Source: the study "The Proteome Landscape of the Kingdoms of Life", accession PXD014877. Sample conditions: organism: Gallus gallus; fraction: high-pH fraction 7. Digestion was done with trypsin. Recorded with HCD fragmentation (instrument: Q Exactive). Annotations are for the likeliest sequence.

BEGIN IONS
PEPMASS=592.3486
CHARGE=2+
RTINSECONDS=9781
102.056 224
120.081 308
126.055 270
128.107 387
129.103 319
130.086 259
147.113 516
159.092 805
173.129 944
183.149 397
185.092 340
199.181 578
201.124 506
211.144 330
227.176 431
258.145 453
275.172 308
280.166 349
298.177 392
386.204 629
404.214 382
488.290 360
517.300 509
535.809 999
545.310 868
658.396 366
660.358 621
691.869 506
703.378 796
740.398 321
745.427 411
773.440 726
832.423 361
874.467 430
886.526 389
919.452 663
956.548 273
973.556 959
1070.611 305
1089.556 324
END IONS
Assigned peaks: 147.113 y1 +K, 660.358 y6, 773.440 y7 +L, 886.526 y8 +L, 973.556 y9 +S, 1070.611 y10 +P, 535.809 y10^2, 211.144 b2 +LP, 298.177 b3 +S, 129.103 y1-H2O, 130.086 y1-NH3, 258.145 y2-H2O, 280.166 b3-H2O, 183.149 a2, 102.056 imm. E
Candidate: LPSLLAEALEK
P(correct): 99%
Not ruled out: none
PTMs: none | Bond coverage: 6 of 10 | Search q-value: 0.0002 | Protein: Importin 4 (IPO4, A0A8V0XBM8) | Protein positions: 107-117 | Organism: Gallus gallus | Neutral mass: 1182.683 Da | Order not fixed by the main ion series: A6-E10
Looks chimeric with: VTPPPPVGLSEWIEQK (3+, m/z 592.99): 201.124 b2, 275.172 y2, 404.214 y3, 517.300 y4, 703.378 y5, 745.427 b8, 832.423 y6, 919.452 y7, 1089.556 y9